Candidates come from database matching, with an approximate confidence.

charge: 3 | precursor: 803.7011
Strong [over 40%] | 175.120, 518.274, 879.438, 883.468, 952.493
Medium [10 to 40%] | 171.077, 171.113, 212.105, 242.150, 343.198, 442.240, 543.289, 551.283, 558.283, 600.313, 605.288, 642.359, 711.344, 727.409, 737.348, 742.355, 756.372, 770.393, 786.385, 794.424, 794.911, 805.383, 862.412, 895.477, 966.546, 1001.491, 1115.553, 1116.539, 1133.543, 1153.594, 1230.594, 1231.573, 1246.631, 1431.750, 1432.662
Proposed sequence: PTM(ox)ADELYNQDYPIHSVEDR, probability 75% / P(ox)TMADELYNQDYPIHSVEDR, probability 15%
The fragments leave the site open.
Organism: Homo sapiens
Peak labels (first sequence):
ion	m/z
y(1)	175.120
y(5)	605.288
y(6)	742.355
y(8)	952.493
y(9)	1115.553
y(9)^2	558.283
y(10)	1230.594
a(2)	171.113

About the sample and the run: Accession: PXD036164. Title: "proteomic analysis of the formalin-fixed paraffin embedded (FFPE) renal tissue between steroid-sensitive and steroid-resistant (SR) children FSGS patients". In terms of species, the sample is from Homo sapiens. Sample details: material: kidney biopsy, formalin-fixed paraffin-embedded; clinical group: focal segmental glomerulosclerosis (children). Peptides were generated by digestion with trypsin. The peptide ions were fragmented by HCD; the mass spectrometer was Q Exactive HF.